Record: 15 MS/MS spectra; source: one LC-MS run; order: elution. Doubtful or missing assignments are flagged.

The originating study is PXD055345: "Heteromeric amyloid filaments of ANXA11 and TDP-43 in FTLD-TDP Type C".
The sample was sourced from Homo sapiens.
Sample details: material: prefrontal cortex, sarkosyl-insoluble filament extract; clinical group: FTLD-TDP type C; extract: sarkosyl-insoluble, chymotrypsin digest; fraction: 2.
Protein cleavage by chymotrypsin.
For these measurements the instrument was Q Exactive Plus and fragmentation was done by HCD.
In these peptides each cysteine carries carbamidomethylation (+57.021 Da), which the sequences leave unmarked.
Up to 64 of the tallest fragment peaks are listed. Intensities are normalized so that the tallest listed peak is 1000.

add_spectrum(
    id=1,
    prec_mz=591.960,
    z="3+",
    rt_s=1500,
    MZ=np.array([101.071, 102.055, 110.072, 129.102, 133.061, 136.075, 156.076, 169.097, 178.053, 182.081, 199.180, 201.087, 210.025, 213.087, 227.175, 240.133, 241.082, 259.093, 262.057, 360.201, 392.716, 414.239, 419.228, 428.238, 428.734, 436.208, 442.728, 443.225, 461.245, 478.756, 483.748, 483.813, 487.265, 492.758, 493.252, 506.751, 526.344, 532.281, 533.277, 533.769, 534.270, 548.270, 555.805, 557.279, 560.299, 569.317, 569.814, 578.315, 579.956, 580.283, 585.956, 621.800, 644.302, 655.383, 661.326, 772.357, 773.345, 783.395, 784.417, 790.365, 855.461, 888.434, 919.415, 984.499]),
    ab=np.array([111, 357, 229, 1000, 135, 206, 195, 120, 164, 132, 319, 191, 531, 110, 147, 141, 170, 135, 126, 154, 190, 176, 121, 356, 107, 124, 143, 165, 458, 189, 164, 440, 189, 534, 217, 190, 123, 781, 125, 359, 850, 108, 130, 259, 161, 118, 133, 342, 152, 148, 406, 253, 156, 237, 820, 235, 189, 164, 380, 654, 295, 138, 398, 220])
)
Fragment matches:
133.06,y1
360.20,y3
461.25,y4
532.28,y5
661.33,y6
790.37,y7
919.42,y8
526.34,b4
655.38,b5
784.42,b6
392.72,b6(2+)
855.46,b7
428.24,b7(2+)
984.50,b8
492.76,b8(2+)
557.28,b9(2+)
621.80,b10(2+)
644.30,y6-NH3
772.36,y7-H2O
773.35,y7-NH3
419.23,b7-H2O(2+)
483.75,b8-H2O(2+)
548.27,b9-H2O(2+)
585.96,precursor-H2O(3+)
201.09,int(EA)
241.08,int(EE-H2O)
259.09,int(EE)
101.07,Imm-Q
102.06,Imm-E
Candidate: KRQLEEAEEEATRAN
P(correct): 0.70
Close rivals: KRQLEEAEEEASRAQ (0.25)
The fragments do not clearly separate these candidates.

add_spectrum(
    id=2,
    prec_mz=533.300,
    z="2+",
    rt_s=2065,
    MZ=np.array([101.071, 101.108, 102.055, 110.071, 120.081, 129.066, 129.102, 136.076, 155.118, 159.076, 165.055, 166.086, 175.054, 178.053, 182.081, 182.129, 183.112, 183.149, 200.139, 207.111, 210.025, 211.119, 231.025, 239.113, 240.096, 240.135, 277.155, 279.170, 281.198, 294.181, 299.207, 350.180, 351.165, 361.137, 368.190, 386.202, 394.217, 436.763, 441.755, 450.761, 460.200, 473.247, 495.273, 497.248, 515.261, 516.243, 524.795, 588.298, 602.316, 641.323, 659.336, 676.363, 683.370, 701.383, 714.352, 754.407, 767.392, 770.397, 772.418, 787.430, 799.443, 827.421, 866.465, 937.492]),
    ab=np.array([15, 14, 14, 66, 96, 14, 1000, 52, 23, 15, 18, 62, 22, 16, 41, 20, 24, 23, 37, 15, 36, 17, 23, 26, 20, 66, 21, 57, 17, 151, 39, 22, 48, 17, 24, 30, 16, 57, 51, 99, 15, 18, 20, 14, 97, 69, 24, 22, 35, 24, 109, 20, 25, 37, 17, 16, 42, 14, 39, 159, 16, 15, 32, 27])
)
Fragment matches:
166.09,y1
279.17,y2
767.39,y7
866.47,y8
937.49,y9
200.14,b2
299.21,b3
659.34,b7
787.43,b8
394.22,b8(2+)
450.76,b9(2+)
182.13,b2-H2O
183.11,b2-NH3
281.20,b3-H2O
641.32,b7-H2O
770.40,b8-NH3
441.76,b9-H2O(2+)
101.11,a1
361.14,int(GSSE)
102.06,Imm-E
120.08,Imm-F
Candidate: KAVGSSEKIF
P(correct): 0.99
Mods: none
Chemical formula: C48H80N12O15
Calculated mass: 1064.5866 Da

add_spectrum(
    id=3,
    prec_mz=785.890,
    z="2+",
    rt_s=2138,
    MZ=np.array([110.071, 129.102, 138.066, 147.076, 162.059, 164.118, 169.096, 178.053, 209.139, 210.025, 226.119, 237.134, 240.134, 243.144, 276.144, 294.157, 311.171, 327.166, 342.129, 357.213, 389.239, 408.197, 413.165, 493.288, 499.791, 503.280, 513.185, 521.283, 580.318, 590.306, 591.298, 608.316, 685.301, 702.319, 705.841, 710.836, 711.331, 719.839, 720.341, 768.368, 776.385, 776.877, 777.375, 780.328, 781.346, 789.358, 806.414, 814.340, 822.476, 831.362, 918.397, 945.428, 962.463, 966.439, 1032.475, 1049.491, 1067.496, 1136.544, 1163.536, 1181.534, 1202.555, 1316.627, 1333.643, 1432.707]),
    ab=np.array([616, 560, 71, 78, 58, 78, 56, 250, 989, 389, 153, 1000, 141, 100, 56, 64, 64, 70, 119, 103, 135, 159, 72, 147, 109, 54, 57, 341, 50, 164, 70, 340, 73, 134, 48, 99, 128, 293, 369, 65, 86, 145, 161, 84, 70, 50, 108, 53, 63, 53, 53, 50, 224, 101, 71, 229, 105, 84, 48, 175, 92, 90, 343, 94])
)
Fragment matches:
389.24,y3
503.28,y4
962.46,y8
1049.49,y9
1333.64,y12
1432.71,y13
237.13,b2
294.16,b3
408.20,b4
521.28,b5
608.32,b6
806.41,b8
966.44,b9
1067.50,b10
1181.53,b11
719.84,b13(2+)
945.43,y8-NH3
1032.48,y9-NH3
1316.63,y12-NH3
276.14,b3-H2O
590.31,b6-H2O
1163.54,b11-H2O
710.84,b13-H2O(2+)
711.33,b13-NH3(2+)
209.14,a2
493.29,a5
580.32,a6
776.39,precursor-H2O(2+)
776.88,precursor-NH3(2+)
243.14,int(NK)
702.32,int(PTCTNK)
110.07,Imm-H
720.34,b13(2+) isotope
777.38,precursor-NH3(2+) isotope
Candidate: HVGNISPTCTNKEL as its M+1 isotope
P(correct): 0.99
Mods: only the fixed ones
Chemical formula: C65H108N20O23S
Calculated mass: 1568.7617 Da

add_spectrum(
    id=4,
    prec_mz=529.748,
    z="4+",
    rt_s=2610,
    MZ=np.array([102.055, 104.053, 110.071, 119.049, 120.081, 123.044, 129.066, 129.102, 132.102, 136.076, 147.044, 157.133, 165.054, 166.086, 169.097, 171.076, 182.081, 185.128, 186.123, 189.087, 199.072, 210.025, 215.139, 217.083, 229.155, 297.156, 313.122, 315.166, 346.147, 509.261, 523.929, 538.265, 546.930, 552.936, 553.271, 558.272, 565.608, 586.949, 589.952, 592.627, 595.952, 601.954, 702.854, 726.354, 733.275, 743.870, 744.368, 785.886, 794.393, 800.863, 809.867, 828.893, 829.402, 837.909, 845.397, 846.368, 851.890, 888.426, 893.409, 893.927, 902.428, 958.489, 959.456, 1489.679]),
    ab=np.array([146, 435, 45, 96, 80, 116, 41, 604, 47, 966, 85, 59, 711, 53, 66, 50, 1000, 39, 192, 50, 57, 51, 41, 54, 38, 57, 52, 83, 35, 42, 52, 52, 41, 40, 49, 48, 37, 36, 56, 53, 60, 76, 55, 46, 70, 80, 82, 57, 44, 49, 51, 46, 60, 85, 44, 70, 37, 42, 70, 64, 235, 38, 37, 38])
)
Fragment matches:
182.08,y1
313.12,y2
186.12,b2
315.17,b3
733.28,b6
846.37,b7
959.46,b8
558.27,b9(2+)
743.87,b13(2+)
794.39,b14(2+)
837.91,b15(2+)
902.43,b16(2+)
601.95,b16(3+)
169.10,b2-NH3
297.16,b3-H2O
785.89,b14-NH3(2+)
828.89,b15-H2O(2+)
829.40,b15-NH3(2+)
893.93,b16-NH3(2+)
171.08,int(TS-H2O)
189.09,int(TS)
199.07,int(SE-H2O)
217.08,int(SE)
102.06,Imm-E
104.05,Imm-M
136.08,Imm-Y
744.37,b13(2+) isotope
Candidate: GKECEEIIRKGGETSEMY
P(correct): 0.99
Mods: only the fixed ones
Chemical formula: C87H142N24O33S2
Calculated mass: 2114.9613 Da

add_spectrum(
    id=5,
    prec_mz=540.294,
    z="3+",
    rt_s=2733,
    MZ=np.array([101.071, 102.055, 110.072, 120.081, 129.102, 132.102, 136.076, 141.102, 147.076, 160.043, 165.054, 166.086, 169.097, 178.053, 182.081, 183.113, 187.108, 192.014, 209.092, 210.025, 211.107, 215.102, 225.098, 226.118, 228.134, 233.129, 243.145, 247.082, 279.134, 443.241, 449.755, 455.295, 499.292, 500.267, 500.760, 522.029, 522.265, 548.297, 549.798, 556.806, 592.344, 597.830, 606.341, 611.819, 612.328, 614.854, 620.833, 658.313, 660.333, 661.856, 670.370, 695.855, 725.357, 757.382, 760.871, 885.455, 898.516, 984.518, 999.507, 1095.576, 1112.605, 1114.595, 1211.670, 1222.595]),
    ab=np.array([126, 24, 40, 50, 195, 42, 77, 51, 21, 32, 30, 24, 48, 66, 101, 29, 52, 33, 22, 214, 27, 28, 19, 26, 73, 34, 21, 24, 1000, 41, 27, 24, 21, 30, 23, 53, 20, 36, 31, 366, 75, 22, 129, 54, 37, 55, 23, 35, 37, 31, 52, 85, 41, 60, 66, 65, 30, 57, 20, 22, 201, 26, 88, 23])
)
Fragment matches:
182.08,y1
279.13,y2
228.13,b2
455.30,b4
898.52,b8
449.76,b8(2+)
499.29,b9(2+)
1112.61,b10
556.81,b10(2+)
1211.67,b11
606.34,b11(2+)
670.37,b12(2+)
211.11,b2-NH3
1095.58,b10-NH3
548.30,b10-NH3(2+)
597.83,b11-NH3(2+)
661.86,b12-NH3(2+)
187.11,int(DV-CO)
215.10,int(DV)
226.12,int(QP)
243.15,int(NK)
101.07,Imm-Q
136.08,Imm-Y
Candidate: INKVTRADVDVQPY as its M+1 isotope
P(correct): 0.99
Mods: none
Chemical formula: C71H116N20O23
Calculated mass: 1616.8522 Da

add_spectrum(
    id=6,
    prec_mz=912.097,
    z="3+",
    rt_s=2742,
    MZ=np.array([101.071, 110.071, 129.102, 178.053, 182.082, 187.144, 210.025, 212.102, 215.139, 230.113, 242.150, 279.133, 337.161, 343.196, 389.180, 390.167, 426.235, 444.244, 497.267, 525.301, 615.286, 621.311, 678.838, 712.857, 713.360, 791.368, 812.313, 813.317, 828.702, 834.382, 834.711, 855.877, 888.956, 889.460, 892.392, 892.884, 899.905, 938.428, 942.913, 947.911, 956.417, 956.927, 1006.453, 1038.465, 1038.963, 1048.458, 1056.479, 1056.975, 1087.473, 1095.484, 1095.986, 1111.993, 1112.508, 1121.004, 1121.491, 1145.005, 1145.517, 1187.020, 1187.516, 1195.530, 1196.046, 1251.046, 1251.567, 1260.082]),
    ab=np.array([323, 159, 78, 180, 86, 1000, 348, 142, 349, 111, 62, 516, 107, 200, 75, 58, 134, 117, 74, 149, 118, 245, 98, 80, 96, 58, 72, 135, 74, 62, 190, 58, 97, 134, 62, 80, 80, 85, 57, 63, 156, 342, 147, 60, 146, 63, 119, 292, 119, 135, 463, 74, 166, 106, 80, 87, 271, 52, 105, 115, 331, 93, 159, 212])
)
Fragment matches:
182.08,y1
279.13,y2
615.29,y5
1038.47,y19(2+)
1095.48,y20(2+)
215.14,b2
343.20,b3
444.24,b4
389.18,y3-H2O
390.17,y3-NH3
1187.02,y22-NH3(2+)
426.24,b4-H2O
525.30,b5-H2O
187.14,a2
337.16,int(HAQ)
101.07,Imm-Q
110.07,Imm-H
1038.96,y19(2+) isotope
1095.99,y20(2+) isotope
1187.52,y22-NH3(2+) isotope
Candidate: TLQTVNSNGTSDRTTSPEEVHAQPY as its M+2 isotope
P(correct): 0.75
Close rivals: TLQTVNSN[Deamidated]GTSDRTTSPEEVHAQPY as its M+1 isotope (0.10)
Deamidation and a 13C precursor both add about 1 Da.

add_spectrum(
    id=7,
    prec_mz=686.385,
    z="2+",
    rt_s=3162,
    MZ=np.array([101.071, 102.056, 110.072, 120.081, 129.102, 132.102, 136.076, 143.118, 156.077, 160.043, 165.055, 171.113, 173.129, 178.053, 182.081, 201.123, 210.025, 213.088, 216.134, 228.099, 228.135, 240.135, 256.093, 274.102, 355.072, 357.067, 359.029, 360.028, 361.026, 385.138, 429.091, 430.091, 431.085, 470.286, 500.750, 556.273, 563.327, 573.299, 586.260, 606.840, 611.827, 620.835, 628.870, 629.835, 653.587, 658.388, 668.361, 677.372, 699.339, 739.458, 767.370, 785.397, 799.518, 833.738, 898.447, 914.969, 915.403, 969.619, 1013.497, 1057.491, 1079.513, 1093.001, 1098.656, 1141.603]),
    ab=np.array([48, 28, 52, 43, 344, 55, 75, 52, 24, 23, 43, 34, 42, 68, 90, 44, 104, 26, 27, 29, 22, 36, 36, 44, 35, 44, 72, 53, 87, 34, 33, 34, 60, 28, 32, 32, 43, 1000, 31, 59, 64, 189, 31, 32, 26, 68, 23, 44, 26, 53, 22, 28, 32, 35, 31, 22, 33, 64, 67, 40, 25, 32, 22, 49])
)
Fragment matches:
132.10,y1
799.52,y7
969.62,y9
1098.66,y10
628.87,y12(2+)
274.10,b3
1013.50,b10
1141.60,b11
620.84,b12(2+)
256.09,b3-H2O
385.14,b4-H2O
611.83,b12-H2O(2+)
677.37,precursor-H2O(2+)
101.07,Imm-Q
102.06,Imm-E
Candidate: DGTEGLVRGQKVL
P(correct): 0.99
Mods: none
Chemical formula: C58H102N18O20
Calculated mass: 1370.7518 Da

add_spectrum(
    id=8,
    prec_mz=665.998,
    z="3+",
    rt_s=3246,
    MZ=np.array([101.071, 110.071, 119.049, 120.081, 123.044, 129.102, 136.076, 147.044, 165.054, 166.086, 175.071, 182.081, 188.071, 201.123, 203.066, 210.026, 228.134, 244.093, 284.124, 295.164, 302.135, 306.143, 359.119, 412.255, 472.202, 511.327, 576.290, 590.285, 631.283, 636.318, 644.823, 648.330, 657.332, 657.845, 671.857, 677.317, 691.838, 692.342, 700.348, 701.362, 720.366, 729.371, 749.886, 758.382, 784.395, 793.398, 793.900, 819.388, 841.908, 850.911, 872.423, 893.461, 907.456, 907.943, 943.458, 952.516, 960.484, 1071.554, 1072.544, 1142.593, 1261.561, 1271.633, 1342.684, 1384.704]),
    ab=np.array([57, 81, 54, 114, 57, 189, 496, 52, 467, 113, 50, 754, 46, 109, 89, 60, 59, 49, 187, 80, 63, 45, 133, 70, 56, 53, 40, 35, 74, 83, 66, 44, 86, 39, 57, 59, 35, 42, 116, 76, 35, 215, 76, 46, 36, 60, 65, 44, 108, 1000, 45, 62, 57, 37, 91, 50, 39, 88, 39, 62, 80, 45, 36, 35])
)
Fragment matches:
182.08,y1
295.16,y2
203.07,b2
302.14,b3
872.42,b8
943.46,b9
1071.55,b10
1142.59,b11
671.86,b13(2+)
729.37,b14(2+)
793.40,b16(2+)
850.91,b17(2+)
907.46,b18(2+)
284.12,b3-H2O
720.37,b14-H2O(2+)
784.40,b16-H2O(2+)
841.91,b17-H2O(2+)
175.07,a2
201.12,int(SL)
228.13,int(VQ)
244.09,int(N[Deamidated]GA)
359.12,int(N[Deamidated]GAD)
101.07,Imm-Q
136.08,Imm-Y
793.90,b16(2+) isotope
Candidate: DSVQSAQRAKASLN[Deamidated]GADIY as its M+1 isotope
P(correct): 0.90
Mods: deamidation on N14
Chemical formula: C83H135N25O32
Calculated mass: 1993.9705 Da

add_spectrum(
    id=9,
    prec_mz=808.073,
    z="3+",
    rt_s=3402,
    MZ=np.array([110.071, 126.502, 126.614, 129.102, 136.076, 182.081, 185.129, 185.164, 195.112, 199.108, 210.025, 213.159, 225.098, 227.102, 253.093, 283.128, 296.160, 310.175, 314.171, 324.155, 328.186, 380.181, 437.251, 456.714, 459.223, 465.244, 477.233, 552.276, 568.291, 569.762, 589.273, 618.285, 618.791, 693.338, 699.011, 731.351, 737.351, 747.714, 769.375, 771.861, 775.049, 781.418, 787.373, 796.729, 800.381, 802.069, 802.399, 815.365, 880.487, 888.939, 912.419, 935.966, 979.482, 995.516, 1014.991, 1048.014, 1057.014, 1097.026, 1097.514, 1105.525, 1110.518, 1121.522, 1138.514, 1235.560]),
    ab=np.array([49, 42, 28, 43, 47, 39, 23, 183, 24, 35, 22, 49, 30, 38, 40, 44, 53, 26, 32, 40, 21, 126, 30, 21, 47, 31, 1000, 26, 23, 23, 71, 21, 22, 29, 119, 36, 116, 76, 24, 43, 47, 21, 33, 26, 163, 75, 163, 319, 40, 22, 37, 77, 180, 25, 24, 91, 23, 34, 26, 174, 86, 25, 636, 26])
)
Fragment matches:
182.08,y1
310.18,y2
781.42,y6
880.49,y7
995.52,y8
737.35,y12(2+)
935.97,y16(2+)
979.48,y17(2+)
1048.01,y18(2+)
699.01,y18(3+)
1105.53,y19(2+)
775.05,y20(3+)
213.16,b2
328.19,b3
465.24,b4
552.28,b5
568.29,b11(2+)
771.86,b14(2+)
1057.01,b19(2+)
185.16,a2
437.25,a4
802.07,precursor-H2O(3+)
802.40,precursor-NH3(3+)
110.07,Imm-H
136.08,Imm-Y
Candidate: VIDHSGARLGEYEDVSRVEKY
P(correct): 0.99
Mods: none
Chemical formula: C105H164N30O36
Calculated mass: 2421.1925 Da

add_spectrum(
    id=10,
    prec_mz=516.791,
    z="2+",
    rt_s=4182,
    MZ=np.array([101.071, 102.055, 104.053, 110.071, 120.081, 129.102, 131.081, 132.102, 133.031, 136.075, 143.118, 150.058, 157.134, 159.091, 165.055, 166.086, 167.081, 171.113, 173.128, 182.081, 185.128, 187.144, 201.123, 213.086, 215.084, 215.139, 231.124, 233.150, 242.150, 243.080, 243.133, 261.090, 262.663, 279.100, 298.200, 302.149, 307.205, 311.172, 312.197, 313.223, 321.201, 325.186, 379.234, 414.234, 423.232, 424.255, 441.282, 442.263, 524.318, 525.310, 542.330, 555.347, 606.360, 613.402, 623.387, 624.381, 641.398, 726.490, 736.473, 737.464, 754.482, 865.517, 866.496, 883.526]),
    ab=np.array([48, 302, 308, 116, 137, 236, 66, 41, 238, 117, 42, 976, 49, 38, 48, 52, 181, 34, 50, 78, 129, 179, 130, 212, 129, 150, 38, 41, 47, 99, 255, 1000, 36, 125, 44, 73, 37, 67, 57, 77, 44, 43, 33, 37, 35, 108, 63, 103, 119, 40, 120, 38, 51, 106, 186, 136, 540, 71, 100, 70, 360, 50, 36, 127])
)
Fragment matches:
150.06,y1
279.10,y2
313.22,b3
441.28,b4
542.33,b5
641.40,b6
321.20,b6(2+)
754.48,b7
883.53,b8
442.26,b8(2+)
261.09,y2-H2O
424.26,b4-NH3
524.32,b5-H2O
262.66,b5-H2O(2+)
623.39,b6-H2O
312.20,b6-H2O(2+)
736.47,b7-H2O
865.52,b8-H2O
866.50,b8-NH3
613.40,a6
726.49,a7
157.13,int(AL-CO)
173.13,int(TV-CO)
185.13,int(AL)
201.12,int(TV)
215.14,int(IE-CO)
242.15,int(LQ)
243.13,int(IE)
414.23,int(ALQT)
101.07,Imm-Q
102.06,Imm-E
104.05,Imm-M
Candidate: KALQTVIEM
P(correct): 0.90
Mods: none
Chemical formula: C45H81N11O14S
Calculated mass: 1031.5685 Da

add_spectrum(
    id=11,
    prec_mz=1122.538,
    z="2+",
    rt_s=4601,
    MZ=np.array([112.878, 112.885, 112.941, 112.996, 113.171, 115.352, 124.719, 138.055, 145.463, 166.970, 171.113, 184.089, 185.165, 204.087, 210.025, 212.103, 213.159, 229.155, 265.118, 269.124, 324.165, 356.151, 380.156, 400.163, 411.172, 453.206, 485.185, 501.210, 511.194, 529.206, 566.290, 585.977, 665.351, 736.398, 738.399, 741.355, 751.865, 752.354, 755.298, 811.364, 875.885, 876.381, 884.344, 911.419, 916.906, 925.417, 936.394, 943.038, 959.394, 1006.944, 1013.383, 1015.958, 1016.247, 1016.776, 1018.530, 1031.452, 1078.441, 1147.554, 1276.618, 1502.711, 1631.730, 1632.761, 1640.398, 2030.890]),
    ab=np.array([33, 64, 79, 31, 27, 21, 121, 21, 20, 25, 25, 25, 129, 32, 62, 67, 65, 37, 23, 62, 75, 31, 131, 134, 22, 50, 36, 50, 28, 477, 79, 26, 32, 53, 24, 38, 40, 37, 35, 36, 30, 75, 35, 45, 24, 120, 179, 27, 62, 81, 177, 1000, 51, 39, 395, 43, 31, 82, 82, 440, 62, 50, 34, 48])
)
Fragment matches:
566.29,y4
665.35,y5
736.40,y6
1018.53,y10
1147.55,y11
1276.62,y12
1502.71,y14
751.87,y14(2+)
1631.73,y15
2030.89,y20
1015.96,y20(2+)
213.16,b2
741.36,b8
1006.94,y20-H2O(2+)
185.17,a2
171.11,int(AV)
212.10,int(PGG)
269.12,int(PGGG)
400.16,int(PGGGM)
485.19,int(EPEE)
529.21,int(PGGGME)
Candidate: IVPGGGMEPEEEPGGAAVREVY as its M+1 isotope
P(correct): 0.90
Mods: none
Chemical formula: C97H151N25O34S
Calculated mass: 2242.0576 Da

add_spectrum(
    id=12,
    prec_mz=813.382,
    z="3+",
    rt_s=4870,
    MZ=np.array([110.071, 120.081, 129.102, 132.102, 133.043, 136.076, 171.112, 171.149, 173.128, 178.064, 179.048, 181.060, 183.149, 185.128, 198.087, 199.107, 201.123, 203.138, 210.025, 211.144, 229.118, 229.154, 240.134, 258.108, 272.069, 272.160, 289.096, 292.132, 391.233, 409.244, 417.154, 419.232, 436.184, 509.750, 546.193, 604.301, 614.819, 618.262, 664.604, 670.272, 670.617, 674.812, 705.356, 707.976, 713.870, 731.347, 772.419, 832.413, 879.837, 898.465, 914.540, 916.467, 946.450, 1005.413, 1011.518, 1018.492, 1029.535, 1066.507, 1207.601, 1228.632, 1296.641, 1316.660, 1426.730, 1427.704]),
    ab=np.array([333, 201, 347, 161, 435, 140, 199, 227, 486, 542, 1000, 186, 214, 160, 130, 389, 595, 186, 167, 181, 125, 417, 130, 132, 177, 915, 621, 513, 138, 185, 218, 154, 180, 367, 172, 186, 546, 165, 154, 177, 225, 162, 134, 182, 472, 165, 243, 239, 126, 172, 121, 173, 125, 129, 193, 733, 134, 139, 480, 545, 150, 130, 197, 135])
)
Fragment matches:
132.10,y1
203.14,y2
832.41,y14(2+)
289.10,b2
417.15,b3
546.19,b4
879.84,b14(2+)
185.13,y2-H2O
1066.51,y18-NH3(2+)
272.07,b2-NH3
133.04,a1
110.07,Imm-H
Candidate: CQQEVEPMCKESDHIHIIAL as its M+1 isotope
P(correct): 0.90
Mods: only the fixed ones
Chemical formula: C102H165N29O34S3
Calculated mass: 2436.1236 Da

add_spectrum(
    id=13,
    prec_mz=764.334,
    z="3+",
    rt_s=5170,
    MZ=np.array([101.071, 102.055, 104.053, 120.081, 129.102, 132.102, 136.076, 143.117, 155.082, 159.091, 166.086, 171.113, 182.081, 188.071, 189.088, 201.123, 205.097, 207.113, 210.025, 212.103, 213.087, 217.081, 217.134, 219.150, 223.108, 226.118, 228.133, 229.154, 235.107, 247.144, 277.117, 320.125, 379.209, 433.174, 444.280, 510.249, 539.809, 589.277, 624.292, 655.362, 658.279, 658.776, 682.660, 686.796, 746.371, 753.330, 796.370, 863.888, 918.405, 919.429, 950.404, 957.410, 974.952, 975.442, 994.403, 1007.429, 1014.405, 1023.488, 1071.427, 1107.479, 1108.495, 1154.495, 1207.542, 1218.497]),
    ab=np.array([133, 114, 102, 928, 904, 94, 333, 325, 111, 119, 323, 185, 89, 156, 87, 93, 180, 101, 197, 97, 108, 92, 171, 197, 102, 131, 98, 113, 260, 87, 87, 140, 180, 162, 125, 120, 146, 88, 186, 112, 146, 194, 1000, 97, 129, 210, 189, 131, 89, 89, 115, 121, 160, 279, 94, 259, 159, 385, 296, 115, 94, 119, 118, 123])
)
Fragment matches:
166.09,y1
379.21,y3
510.25,y4
624.29,y5
753.33,y6
957.41,y8
1014.41,y9
1071.43,y10
1218.50,y11
658.28,y12(2+)
686.80,y13(2+)
171.11,b2
918.41,b9
975.44,b10
1007.43,y10-CH4SO
994.40,y19-H2O(2+)
143.12,a2
102.06,Imm-E
104.05,Imm-M
120.08,Imm-F
658.78,y12(2+) isotope
Candidate: GINKMGGMEGPFGGGM[Oxidation]ENMGRF as its M+1 isotope
P(correct): 0.99
Mods: oxidation on M16
Chemical formula: C95H148N28O30S4
Calculated mass: 2288.9799 Da

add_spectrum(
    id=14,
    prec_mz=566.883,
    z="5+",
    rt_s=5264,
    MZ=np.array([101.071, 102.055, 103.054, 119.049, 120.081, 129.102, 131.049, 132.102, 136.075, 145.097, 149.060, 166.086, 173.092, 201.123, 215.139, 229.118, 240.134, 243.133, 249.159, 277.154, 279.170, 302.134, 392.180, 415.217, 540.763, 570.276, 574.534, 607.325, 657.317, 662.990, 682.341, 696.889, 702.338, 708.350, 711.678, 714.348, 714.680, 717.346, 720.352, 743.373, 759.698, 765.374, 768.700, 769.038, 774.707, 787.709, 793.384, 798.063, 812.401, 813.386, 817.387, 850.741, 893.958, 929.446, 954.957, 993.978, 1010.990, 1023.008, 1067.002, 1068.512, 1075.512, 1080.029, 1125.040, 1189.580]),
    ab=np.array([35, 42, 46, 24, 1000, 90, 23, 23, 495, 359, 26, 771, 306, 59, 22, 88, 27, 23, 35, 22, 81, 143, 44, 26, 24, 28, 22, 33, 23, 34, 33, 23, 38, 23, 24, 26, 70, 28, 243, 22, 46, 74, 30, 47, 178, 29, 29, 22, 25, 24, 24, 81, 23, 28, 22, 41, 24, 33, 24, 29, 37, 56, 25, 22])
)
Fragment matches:
166.09,y1
279.17,y2
173.09,b2
302.13,b3
415.22,b4
607.33,b11(2+)
893.96,b16(2+)
1023.01,b18(2+)
682.34,b18(3+)
1080.03,b19(2+)
720.35,b19(3+)
774.71,b20(3+)
812.40,b21(3+)
850.74,b22(3+)
145.10,a2
201.12,int(LD-CO)
215.14,int(EI-CO)
229.12,int(LD)
243.13,int(EI)
249.16,int(YL-CO)
277.15,int(YL)
392.18,int(YLD)
101.07,Imm-Q
102.06,Imm-E
120.08,Imm-F
136.08,Imm-Y
Candidate: TAEIEKIQKGDSKKDDEENYLDLF as its M+2 isotope
P(correct): 0.90
Mods: none
Chemical formula: C123H194N30O46
Calculated mass: 2827.3763 Da

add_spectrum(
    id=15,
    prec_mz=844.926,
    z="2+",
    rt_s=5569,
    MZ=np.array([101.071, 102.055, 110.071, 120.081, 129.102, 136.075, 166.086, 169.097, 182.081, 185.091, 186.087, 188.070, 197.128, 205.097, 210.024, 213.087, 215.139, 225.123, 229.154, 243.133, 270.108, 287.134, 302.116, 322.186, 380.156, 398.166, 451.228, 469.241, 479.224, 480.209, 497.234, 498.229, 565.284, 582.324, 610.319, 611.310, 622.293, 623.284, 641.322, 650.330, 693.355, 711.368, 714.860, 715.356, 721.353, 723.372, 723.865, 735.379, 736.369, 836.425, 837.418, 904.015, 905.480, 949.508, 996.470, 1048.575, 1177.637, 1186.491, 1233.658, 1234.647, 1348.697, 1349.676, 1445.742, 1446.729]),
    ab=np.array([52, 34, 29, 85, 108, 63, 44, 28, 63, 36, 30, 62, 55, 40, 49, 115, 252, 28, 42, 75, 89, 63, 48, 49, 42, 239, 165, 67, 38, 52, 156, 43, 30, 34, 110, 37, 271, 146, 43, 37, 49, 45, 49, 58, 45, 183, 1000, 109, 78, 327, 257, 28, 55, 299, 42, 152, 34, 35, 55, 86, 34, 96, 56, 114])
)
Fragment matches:
166.09,y1
322.19,y2
451.23,y3
622.29,y5
735.38,y6
836.43,y7
949.51,y8
1048.58,y9
1234.65,y11
1349.68,y12
1446.73,y13
723.87,y13(2+)
243.13,b2
714.86,y13-H2O(2+)
715.36,y13-NH3(2+)
225.12,b2-H2O
102.06,a1
215.14,a2
185.09,int(PD-CO)
213.09,int(PD)
270.11,int(PDG)
120.08,Imm-F
Candidate: ELPDGQ[Deamidated]VITIGNERF
P(correct): 0.90
Close rivals: ELPDGQVITIGNERF as its M+1 isotope (0.05)
Deamidation and a 13C precursor both add about 1 Da.
Mods: deamidation on Q6
Chemical formula: C74H117N19O26
Calculated mass: 1687.8417 Da